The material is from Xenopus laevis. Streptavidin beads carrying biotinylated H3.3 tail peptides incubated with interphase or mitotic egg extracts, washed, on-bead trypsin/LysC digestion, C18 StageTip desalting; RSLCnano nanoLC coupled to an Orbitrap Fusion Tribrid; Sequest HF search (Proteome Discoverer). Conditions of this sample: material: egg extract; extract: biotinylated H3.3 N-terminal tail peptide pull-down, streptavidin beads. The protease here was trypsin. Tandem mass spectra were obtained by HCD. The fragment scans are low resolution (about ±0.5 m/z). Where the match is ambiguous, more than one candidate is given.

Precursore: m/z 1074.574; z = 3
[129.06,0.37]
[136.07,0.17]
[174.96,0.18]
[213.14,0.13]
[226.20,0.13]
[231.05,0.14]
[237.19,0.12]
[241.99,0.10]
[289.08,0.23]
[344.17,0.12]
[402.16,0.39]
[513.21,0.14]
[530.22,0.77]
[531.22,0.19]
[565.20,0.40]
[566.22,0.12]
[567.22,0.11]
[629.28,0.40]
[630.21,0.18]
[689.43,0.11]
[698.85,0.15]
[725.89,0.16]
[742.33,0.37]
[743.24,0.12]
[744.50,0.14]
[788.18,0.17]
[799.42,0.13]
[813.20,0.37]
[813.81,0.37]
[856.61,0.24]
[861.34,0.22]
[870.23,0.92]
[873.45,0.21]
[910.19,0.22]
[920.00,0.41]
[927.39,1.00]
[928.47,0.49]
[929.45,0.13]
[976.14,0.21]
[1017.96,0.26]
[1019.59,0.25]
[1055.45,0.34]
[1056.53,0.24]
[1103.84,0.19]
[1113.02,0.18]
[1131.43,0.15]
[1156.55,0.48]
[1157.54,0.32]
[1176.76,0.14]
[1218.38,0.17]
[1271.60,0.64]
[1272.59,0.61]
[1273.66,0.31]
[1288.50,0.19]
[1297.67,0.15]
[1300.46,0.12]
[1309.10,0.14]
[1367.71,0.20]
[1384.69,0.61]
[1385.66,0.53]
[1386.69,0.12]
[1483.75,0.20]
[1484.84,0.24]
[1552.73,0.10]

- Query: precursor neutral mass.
  Neutral mass: 3220.700 Da; formula: (m/z − 1.00728) × 3.

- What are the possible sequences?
  SGEKYPKDILTYTELVLDTQGQLVQLNR, 99%

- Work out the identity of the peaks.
  y8 at 927.39; b15(2+) at 870.23; y4 at 530.22; y11 at 1271.60; y11 M+1 at 1272.59; y12 at 1384.69; y12 M+1 at 1385.66; y8 M+1 at 928.47; y10 at 1156.55; y5 at 629.28; b5 at 565.20; y3 or b4 at 402.16; y6 at 742.33; b14(2+) at 813.81; y9 at 1055.45; y10 M+1 at 1157.54; y9 M+1 at 1056.53; y2 at 289.08; b15-NH3(2+) or b15-H2O(2+) at 861.34; b17(2+) at 976.14; y13 at 1483.75; y12-NH3 or a12 at 1367.71; y4 M+1 at 531.22; y5 M+1 at 630.21; y1 at 174.96; imm(Y) at 136.07; b10 at 1131.43; b23(2+) at 1297.67; b21(2+) at 1176.76; y4-NH3 at 513.21; y14(2+) at 799.42; y6 M+1 at 743.24; b18(3+) or b12-H2O(2+) at 689.43

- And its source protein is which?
  acetyl-CoA carboxylase (LOC108715603, A0A1L8HZX3), residues 1702 to 1729.